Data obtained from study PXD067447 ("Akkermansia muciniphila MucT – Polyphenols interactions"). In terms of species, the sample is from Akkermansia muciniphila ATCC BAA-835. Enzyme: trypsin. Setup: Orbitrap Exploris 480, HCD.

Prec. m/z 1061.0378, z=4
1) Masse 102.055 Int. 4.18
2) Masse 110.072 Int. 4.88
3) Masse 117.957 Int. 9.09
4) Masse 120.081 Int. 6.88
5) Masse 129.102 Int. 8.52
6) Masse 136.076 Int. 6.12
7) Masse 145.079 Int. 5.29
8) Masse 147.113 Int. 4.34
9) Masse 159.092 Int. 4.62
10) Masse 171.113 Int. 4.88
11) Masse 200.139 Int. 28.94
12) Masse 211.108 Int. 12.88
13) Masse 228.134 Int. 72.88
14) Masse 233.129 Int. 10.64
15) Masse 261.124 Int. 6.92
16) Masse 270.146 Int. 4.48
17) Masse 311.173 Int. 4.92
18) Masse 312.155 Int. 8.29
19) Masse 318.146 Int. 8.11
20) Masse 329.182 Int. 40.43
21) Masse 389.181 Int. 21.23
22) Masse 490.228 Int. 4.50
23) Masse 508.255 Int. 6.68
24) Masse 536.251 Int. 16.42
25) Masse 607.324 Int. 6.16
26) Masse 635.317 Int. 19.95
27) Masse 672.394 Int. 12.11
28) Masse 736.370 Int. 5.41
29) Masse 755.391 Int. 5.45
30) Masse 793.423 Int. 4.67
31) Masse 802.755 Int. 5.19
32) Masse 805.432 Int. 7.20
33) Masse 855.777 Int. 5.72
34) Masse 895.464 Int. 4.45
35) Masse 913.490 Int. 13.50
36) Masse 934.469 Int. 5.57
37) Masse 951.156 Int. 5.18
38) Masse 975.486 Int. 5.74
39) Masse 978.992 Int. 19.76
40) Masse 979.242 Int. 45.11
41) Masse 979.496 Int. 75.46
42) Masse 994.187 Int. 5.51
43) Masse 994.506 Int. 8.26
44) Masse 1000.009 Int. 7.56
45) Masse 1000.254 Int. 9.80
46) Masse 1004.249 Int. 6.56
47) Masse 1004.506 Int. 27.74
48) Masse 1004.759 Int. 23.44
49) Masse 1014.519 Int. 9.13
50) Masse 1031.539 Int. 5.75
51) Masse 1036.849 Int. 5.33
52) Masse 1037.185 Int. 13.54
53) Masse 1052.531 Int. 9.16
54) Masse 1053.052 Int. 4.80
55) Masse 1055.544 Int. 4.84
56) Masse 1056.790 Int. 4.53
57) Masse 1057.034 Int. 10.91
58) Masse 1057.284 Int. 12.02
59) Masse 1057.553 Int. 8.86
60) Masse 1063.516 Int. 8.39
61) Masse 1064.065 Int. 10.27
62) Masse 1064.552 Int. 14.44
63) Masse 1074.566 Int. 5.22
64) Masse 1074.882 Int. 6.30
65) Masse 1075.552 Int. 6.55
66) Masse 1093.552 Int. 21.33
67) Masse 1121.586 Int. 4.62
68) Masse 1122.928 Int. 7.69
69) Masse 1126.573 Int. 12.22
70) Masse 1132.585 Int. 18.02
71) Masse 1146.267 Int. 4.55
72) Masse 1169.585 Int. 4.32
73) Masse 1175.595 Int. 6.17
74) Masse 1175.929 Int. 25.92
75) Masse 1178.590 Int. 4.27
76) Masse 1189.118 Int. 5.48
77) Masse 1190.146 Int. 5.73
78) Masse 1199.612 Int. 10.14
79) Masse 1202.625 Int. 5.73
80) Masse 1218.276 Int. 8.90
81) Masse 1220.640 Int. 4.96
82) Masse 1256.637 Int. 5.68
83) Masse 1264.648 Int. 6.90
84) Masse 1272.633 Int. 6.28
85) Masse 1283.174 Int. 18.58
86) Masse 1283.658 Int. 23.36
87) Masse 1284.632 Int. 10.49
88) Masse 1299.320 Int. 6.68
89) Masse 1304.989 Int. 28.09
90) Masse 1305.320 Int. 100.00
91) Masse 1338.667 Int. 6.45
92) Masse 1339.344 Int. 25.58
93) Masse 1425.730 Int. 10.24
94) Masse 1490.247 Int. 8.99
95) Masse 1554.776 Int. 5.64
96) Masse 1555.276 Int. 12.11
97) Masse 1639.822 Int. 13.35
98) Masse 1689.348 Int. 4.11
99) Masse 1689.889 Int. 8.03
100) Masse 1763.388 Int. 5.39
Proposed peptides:
1) NLTPYGAFVGLEEGIDGMIHVSDMSWTRKINHPSEVLK, probability 0.90
Monoisotopic mass: 4240.1085 Da
Mass error: +3.2 ppm
Backbone bonds with an ion: 18 of 37
Protein's organism: Akkermansia muciniphila
Measured neutral mass: 4240.122 Da
Matched peaks:
- 147.113: y1
- 672.394: y6
- 913.490: y15^2
- 1014.519: y17^2
- 1064.065: y18^2
- 1132.585: y19^2
- 755.391: y19^3
- 1189.118: y20^2
- 1283.174: y22^2
- 855.777: y22^3
- 1425.730: y25^2
- 1490.247: y26^2
- 1554.776: y27^2
- 1036.849: y27^3
- 1639.822: y29^2
- 1093.552: y29^3
- 1689.348: y30^2
- 1126.573: y30^3
- 1175.595: y31^3
- 1218.276: y33^3
- 1272.633: y34^3
- 1304.989: y35^3
- 978.992: y35^4
- 1338.667: y36^3
- 1004.249: y36^4
- 228.134: b2
- 329.182: b3
- 129.102: y1-H2O
- 1055.544: y18-NH3^2
- 211.108: b2-NH3
- 311.173: b3-H2O
- 312.155: b3-NH3
- 200.139: a2
- 1056.790: precursor-NH3^4
- 318.146: internal PYG
- 389.181: internal PYGA
- 536.251: internal PYGAF
- 635.317: internal PYGAFV
- 102.055: immonium E
- 110.072: immonium H
- 120.081: immonium F
- 136.076: immonium Y
- 159.092: immonium W
- 979.242: y35^4+i
- 979.496: y35^4+2i
- 1004.506: y36^4+i
- 1004.759: y36^4+2i
- 1037.185: y27^3+i
- 1057.034: precursor-NH3^4+i
- 1057.284: precursor-NH3^4+2i
- 1305.320: y35^3+i
- 1555.276: y27^2+i